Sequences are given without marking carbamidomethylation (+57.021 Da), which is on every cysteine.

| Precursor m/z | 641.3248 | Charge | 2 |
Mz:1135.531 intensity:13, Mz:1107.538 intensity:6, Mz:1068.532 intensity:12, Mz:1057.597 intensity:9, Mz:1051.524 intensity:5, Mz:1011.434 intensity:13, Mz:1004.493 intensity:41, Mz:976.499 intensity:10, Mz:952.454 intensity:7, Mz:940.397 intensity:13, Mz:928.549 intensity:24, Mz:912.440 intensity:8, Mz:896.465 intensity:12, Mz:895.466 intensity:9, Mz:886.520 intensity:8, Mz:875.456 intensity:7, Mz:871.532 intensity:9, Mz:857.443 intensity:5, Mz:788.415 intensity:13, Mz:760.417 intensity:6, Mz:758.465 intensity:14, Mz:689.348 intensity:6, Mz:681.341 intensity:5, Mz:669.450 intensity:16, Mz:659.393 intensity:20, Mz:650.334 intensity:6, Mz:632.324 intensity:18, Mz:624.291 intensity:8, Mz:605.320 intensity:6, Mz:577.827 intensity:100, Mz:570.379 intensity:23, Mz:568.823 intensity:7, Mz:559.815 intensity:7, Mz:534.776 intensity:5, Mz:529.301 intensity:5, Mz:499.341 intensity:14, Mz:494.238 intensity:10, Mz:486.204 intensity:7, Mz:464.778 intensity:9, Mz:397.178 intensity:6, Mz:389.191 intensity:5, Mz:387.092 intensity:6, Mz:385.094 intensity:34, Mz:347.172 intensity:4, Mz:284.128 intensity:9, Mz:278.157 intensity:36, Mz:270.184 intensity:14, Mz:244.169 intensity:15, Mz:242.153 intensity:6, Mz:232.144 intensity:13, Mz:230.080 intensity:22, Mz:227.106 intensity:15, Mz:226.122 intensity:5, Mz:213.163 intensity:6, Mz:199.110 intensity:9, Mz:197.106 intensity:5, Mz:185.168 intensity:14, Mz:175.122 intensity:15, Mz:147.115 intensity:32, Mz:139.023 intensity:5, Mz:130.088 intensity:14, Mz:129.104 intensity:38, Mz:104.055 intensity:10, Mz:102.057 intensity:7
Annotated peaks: 147.115 [y1]; 278.157 [y2]; 632.324 [b6]; 689.348 [b7]; 788.415 [b8]; 875.456 [b9]; 1004.493 [b10]; 1135.531 [b11]; 129.104 [y1-H2O]; 130.088 [y1-NH3]; 389.191 [y3-H2O]; 197.106 [b2-NH3]; 857.443 [b9-H2O]; 494.238 [b10-NH3^2]; 760.417 [a8]; 976.499 [a10]; 1107.538 [a11]; 102.057 [Imm-E]; 104.055 [Imm-M]
First choice: GRFAAEGVSEMK
Confidence: 90%
Competing matches: none found
Chemical formula: C54H88N16O18S; Monoisotopic mass: 1280.6183 Da; Precursor error: +13.0 ppm; Matched intensity: 33%; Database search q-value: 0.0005; Measured neutral mass: 1280.635 Da; Order taken from the database: G1-E6
Likely interfering peptide: GAPEGWVSPVKR/2 at m/z 641.86, with 175.122 [y1]; 226.122 [b3]; 499.341 [y4]; 871.532 [y7]; 928.549 [y8]; 1057.597 [y9]

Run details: The sample: material: bacterial cells; medium: meat simulation medium; time: exponential growth phase. Proteolysis: trypsin. Measured on Q Exactive HF-X (HCD).